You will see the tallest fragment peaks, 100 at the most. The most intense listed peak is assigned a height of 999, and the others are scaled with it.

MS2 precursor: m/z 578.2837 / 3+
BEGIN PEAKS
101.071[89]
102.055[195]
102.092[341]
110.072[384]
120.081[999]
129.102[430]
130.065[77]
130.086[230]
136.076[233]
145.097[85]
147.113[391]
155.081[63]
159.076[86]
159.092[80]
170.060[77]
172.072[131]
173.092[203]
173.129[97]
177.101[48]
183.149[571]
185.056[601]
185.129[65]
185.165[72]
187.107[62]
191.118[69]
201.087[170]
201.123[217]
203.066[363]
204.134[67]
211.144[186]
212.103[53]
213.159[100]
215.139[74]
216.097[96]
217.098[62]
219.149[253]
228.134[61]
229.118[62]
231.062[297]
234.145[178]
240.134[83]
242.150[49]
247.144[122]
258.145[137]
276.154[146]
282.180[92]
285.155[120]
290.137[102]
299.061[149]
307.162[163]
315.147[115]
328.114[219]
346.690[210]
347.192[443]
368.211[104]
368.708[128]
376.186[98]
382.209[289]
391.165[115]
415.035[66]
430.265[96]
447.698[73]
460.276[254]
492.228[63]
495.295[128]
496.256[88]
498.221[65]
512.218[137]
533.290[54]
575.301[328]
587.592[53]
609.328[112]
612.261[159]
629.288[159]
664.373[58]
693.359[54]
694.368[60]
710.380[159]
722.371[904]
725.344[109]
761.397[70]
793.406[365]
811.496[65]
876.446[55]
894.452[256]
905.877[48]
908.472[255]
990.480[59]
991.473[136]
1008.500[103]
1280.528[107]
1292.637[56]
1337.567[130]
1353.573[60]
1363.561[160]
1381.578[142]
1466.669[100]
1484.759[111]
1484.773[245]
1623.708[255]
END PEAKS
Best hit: DDPIGNLNTAFDIAEK (prob. 0.98)
Modifications: none; Formula: C75H117N19O28; Calculated monoisotopic mass: 1731.8315 Da; Precursor mass error: -1.3 ppm; Intensity explained: 46%; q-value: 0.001; From protein: Actinin alpha 3a (actn3a, Q7SYD3); Position in protein: 208-223; Order not fixed by the main ion series: none
Explained peaks:
| m/z | ion |
|---|---|
| 147.113 | y1 |
| 276.154 | y2 |
| 347.192 | y3 |
| 460.276 | y4 |
| 575.301 | y5 |
| 722.371 | y6 |
| 793.406 | y7 |
| 894.452 | y8 |
| 1008.500 | y9 |
| 1292.637 | y12 |
| 231.062 | b2 |
| 328.114 | b3 |
| 498.221 | b5 |
| 612.261 | b6 |
| 725.344 | b7 |
| 129.102 | y1-18 |
| 130.086 | y1-17 |
| 258.145 | y2-18 |
| 876.446 | y8-18 |
| 990.480 | y9-18 |
| 991.473 | y9-17 |
| 694.368 | y13-18^2+ |
| 1484.773 | y14-18 |
| 203.066 | a2 |
| 285.155 | internal IGN |
| 376.186 | internal FDI |
| 382.209 | internal PIGN |
| 495.295 | internal PIGNL |
| 102.055 | immonium E |
| 120.081 | immonium F |

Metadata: The sample is from Danio rerio. Conditions of this sample: material: larval heads. Protease used: trypsin. Analysis was carried out on Q Exactive. The software merged each recognised isotope cluster into one peak at charge 1.